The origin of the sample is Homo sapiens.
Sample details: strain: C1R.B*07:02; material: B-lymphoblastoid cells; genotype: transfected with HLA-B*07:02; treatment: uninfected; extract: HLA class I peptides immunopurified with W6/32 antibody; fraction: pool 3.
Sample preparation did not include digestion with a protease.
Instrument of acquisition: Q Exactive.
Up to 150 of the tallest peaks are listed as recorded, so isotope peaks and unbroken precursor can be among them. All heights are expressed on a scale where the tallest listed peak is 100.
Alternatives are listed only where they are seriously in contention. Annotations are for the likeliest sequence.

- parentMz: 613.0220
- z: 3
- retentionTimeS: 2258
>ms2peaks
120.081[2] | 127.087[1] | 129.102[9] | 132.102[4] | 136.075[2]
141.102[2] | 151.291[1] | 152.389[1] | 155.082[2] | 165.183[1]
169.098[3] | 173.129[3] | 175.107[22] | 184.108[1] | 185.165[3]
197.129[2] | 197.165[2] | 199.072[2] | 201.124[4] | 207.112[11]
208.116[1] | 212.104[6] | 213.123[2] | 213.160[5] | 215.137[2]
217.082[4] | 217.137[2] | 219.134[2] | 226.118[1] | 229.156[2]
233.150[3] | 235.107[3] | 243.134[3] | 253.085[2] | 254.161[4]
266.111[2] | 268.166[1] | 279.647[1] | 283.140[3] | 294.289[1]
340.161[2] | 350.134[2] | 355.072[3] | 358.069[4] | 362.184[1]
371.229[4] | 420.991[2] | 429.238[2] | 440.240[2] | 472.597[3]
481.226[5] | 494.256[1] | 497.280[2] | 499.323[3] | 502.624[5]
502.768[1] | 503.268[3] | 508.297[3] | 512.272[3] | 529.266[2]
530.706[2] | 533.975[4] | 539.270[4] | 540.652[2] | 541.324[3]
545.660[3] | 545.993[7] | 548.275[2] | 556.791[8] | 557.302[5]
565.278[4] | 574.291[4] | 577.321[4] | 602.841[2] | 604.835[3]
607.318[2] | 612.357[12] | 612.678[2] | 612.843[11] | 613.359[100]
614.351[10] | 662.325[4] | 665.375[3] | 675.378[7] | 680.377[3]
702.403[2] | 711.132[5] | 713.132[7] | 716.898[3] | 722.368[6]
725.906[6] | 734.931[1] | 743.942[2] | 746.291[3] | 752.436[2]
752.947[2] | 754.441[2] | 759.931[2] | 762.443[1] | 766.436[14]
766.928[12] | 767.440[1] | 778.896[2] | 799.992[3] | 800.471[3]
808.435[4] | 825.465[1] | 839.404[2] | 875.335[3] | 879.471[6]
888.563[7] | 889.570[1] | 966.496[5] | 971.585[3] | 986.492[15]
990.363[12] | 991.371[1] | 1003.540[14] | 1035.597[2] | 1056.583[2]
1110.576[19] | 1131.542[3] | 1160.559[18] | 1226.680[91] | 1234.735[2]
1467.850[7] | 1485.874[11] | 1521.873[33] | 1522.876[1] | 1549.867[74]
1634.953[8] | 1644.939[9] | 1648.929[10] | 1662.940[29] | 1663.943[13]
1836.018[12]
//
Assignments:
1549.87 → b13
1521.87 → a13
1662.94 → b14
175.11 → y2
766.44 → b13-H2O++
1663.94 → b14 iso1
766.93 → b13-NH3++
1485.87 → b13-CH4SO
1644.94 → b14-H2O
1634.95 → a14
888.56 → b7
675.38 → b11++
725.91 → b12++
371.23 → b3
716.90 → b12-H2O++
499.32 → b4
136.08 → imm(Y)
1035.60 → b8
1234.74 → b10
889.57 → b7 iso1
1522.88 → a13 iso1
Leading candidate: KIEKIYIM[Oxidation]KADTVIVG
ID confidence: 99%
Elemental formula: C84H145N19O24S; Calculated monoisotopic mass: 1836.0431 Da; Precursor mass error: +0.6 ppm; Cleavages seen: 9 of 15; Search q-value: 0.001; Protein match: Tumor necrosis factor receptor superfamily member 8 (TNFRSF8, P28908); Location: 513-528; Protein's organism: Homo sapiens; Measured neutral mass: 1836.044 Da; Residues whose order the peaks leave open: K1-E3, I5-I7, K9-A10, V15-G16